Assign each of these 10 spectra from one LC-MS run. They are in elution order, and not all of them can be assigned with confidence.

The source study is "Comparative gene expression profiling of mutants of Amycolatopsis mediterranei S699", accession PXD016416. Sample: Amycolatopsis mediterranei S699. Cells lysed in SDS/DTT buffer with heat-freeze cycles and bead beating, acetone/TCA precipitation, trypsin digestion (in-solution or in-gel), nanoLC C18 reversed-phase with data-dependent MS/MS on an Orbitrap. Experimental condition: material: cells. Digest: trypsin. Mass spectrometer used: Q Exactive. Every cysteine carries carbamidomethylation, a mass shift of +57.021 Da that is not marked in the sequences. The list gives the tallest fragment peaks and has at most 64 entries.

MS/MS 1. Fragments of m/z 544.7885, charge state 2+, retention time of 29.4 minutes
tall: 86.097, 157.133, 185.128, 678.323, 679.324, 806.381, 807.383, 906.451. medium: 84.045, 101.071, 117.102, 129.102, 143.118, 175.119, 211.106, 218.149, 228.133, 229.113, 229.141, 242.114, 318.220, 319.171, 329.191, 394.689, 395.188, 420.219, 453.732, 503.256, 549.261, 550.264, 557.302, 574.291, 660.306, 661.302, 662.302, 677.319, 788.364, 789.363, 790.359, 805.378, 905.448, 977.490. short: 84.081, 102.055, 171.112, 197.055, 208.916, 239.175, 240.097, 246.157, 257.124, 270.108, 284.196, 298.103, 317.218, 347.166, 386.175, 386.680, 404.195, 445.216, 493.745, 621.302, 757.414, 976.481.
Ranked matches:
#1 LAVQQETGSR (prob. 99%)
Calculated mass: 1087.5622 Da | Matched intensity: 29% | Backbone bonds with an ion: 7 of 9 | From protein: SpoIIIJ-associated protein (RAM_48010, A0A9R0PGQ1) | Measured neutral mass: 1087.562 Da
Peak identities:
Imm-E-H2O 84.05
Imm-L/I 86.10
Imm-Q 101.07
Imm-E 102.06
a2 157.13
y1 175.12
b2 185.13
b3 284.20
y3 319.17
y4 420.22
y5 549.26
y6 677.32
y7 805.38

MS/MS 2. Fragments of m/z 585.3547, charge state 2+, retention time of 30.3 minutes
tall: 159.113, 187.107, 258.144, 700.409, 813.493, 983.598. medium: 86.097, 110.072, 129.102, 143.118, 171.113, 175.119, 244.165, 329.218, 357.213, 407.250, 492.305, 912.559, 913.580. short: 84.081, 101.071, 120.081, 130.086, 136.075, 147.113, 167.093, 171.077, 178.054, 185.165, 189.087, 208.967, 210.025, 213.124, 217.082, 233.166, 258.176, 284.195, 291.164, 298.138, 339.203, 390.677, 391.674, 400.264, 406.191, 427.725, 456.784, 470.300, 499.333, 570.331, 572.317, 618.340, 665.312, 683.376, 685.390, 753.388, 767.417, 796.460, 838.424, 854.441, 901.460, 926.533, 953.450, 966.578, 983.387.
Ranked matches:
#1 SVAVINSVRPK (prob. 99%)
Calculated mass: 1168.6928 Da | Matched intensity: 82% | Backbone bonds with an ion: 8 of 10 | From protein: CobQ/CobB/MinD/ParA nucleotide binding domain-containing protein (RAM_02565, A0A9R0NQY0) | Measured neutral mass: 1168.695 Da
Peak identities:
Imm-K-NH3 84.08
Imm-L/I 86.10
y1-H2O 129.10
y1-NH3 130.09
int(VA-CO) 143.12
y1 147.11
a2 159.11
int(VA) 171.11
b2 187.11
y2 244.17
b3 258.14
int(AVI) 284.20
a4 329.22
b4-H2O 339.20
b4 357.21
y3 400.26
y7(2+) 407.25
y8(2+) 456.78
b5 470.30
y9(2+) 492.31
y4 499.33
y6-NH3 683.38
y6 700.41
y7-NH3 796.46
y7 813.49
y8 912.56
b9 926.53
y9-NH3 966.58
y9 983.60

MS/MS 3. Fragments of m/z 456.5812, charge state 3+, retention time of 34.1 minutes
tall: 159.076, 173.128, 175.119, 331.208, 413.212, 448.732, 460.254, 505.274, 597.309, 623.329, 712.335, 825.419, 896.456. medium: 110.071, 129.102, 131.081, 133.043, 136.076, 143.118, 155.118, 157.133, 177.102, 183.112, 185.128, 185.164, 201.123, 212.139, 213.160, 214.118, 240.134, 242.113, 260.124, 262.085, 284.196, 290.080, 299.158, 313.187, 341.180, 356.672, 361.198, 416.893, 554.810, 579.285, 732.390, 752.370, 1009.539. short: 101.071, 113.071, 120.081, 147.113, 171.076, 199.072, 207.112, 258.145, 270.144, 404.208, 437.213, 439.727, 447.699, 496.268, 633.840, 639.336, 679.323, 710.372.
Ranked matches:
#1 TGTVLALDHEGVR (prob. 99%)
Calculated mass: 1366.7205 Da | Matched intensity: 76% | Backbone bonds with an ion: 11 of 12 | From protein: ornithine aminotransferase (RAM_13640, A0A9R0U821) | Measured neutral mass: 1366.722 Da
Peak identities:
Imm-H 110.07
a2 131.08
int(LA-CO) 157.13
b2 159.08
int(TV-CO) 173.13
y1 175.12
int(TV-H2O) 183.11
int(LA) 185.13
int(VL-CO) 185.16
int(TV) 201.12
int(VL) 213.16
int(GTV-H2O) 240.13
b3-H2O 242.11
int(GTV) 258.15
b3 260.12
int(VLA) 284.20
y5(2+) 299.16
y3 331.21
b4-H2O 341.18
y6(2+) 356.67
y7-H2O(2+) 404.21
y7(2+) 413.21
int(ALDH) 437.21
y8-H2O(2+) 439.73
y8(2+) 448.73
y4 460.25
y9-H2O(2+) 496.27
y9(2+) 505.27
y10(2+) 554.81
y5 597.31
y12(2+) 633.84
y6 712.34
y7 825.42
y8 896.46
y9 1009.54

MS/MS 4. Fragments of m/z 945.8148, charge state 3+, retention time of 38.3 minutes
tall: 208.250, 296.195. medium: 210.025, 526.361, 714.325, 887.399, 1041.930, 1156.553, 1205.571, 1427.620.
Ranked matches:
#1 ISLIVVKDDEPAKPAEGDAPAADADAEK (prob. 60%)
#2 something unlisted (prob. 40%)
Measured neutral mass: 2834.423 Da
Peak identities:
b3-H2O 296.20
b5 526.36
y15(2+) 714.33
y9 887.40
y15 1427.62

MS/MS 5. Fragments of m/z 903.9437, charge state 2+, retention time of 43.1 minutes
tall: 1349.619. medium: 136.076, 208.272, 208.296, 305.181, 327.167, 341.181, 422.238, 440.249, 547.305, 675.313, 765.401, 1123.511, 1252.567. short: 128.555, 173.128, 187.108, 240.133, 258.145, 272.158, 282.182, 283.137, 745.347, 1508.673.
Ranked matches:
#1 VSIGTPEENDAFLEASK (prob. 90%)
Calculated mass: 1805.8683 Da | Matched intensity: 68% | Backbone bonds with an ion: 7 of 16 | From protein: Histidinol-phosphate aminotransferase (hisC, A0A9R0U7L1) | Measured neutral mass: 1805.873 Da
Peak identities:
b2 187.11
int(SIG-H2O) 240.13
int(SIG) 258.15
int(IGT) 272.16
b3-H2O 282.18
y3 305.18
b5-H2O 440.25
y5 547.31
y12(2+) 675.31
y14-H2O(2+) 745.35
y7 765.40
y10 1123.51
y11 1252.57
y12 1349.62

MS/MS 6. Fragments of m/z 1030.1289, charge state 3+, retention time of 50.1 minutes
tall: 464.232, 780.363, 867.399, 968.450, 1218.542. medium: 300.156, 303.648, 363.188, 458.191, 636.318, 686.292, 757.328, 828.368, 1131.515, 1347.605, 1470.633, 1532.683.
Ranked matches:
#1 AVEADAEAAADAATGIEGGAESYTSGSTATDTK (prob. 90%)
Calculated mass: 3087.3640 Da | Matched intensity: 90% | Backbone bonds with an ion: 14 of 32 | From protein: Small ribosomal subunit protein bS1 (rpsA, A0A9R0UBF5) | Measured neutral mass: 3087.365 Da
Peak identities:
b3 300.16
y3 363.19
y4 464.23
y6 636.32
b7 686.29
b8 757.33
y8 780.36
b9 828.37
y9 867.40
y10 968.45
y11 1131.52
y12 1218.54
y13 1347.61
y16 1532.68

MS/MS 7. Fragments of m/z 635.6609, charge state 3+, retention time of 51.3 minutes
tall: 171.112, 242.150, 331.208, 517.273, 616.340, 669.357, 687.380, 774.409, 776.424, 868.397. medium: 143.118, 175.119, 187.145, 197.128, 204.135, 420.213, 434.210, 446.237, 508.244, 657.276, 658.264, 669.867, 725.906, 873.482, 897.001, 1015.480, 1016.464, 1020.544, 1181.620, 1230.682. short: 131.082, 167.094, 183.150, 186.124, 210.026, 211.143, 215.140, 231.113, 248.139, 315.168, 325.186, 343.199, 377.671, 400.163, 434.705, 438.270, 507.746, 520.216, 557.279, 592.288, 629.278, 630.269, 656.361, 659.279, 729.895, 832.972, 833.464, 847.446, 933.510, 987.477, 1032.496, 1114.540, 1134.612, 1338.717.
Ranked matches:
#1 QFFDHPLFVSAVADGVR (prob. 99%)
Calculated mass: 1903.9581 Da | Matched intensity: 65% | Backbone bonds with an ion: 10 of 16 | From protein: Coproporphyrin III ferrochelatase (hemH, A0A9R0NZJ9) | Measured neutral mass: 1903.961 Da
Peak identities:
int(AV-CO) 143.12
int(AV) 171.11
y1 175.12
int(PL-CO) 183.15
int(PL) 211.14
int(AVA) 242.15
a2 248.14
y3 331.21
b6-H2O(2+) 377.67
int(FDH) 400.16
b7-H2O(2+) 434.21
b7-NH3(2+) 434.71
y4 446.24
b8-H2O(2+) 507.75
b8-H2O(2+)+i 508.24
y5 517.27
b4-H2O 520.22
b9-H2O(2+) 557.28
y6 616.34
b5-H2O 657.28
b5-NH3 658.26
y7 687.38
y8 774.41
b7-NH3 868.40
y9 873.48
y10 1020.54
b8 1032.50
b9-NH3 1114.54
y12 1230.68

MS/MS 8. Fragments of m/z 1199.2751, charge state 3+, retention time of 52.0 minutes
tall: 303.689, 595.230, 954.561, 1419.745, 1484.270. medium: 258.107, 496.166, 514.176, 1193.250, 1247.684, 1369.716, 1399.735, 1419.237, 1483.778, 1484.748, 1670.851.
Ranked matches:
#1 QEGDTVEVDEPLLEISTDKVDTEVPSPVAGTVVK (prob. 60%)
#2 something unlisted (prob. 40%)
Measured neutral mass: 3594.803 Da
Peak identities:
b2 258.11
b5-NH3 514.18
y10 954.56
parent-H2O(3+) 1193.25
y24(2+) 1247.68
y26(2+) 1369.72
y27(2+) 1419.24
y27(2+)+i 1419.75
y28(2+) 1483.78
y28(2+)+i 1484.27

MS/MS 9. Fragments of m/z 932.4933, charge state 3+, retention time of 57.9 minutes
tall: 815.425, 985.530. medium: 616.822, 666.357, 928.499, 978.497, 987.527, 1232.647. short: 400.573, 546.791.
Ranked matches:
#1 EVSQHQVGLLASVFDSLGLPEDVVTR (prob. 60%)
#2 something unlisted (prob. 40%)
Measured neutral mass: 2794.458 Da
Peak identities:
b12-NH3(2+) 616.82
b13-NH3(2+) 666.36
y7 815.43
y8 928.50
b9 978.50
y9 985.53
b12-NH3 1232.65

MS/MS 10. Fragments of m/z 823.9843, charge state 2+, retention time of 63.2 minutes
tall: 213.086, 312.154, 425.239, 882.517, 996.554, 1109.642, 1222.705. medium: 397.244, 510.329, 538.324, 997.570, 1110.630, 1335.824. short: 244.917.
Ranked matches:
#1 PDVLLLNGPNLGVLGR (prob. 90%)
Calculated mass: 1645.9515 Da | Matched intensity: 89% | Backbone bonds with an ion: 6 of 15 | From protein: 3-dehydroquinate dehydratase (aroQ, A0A9R0NR94) | Measured neutral mass: 1645.954 Da
Peak identities:
b2 213.09
b3 312.15
a4 397.24
b4 425.24
a5 510.33
b5 538.32
y9 882.52
y10 996.55
y11 1109.64
y12 1222.71
y13 1335.82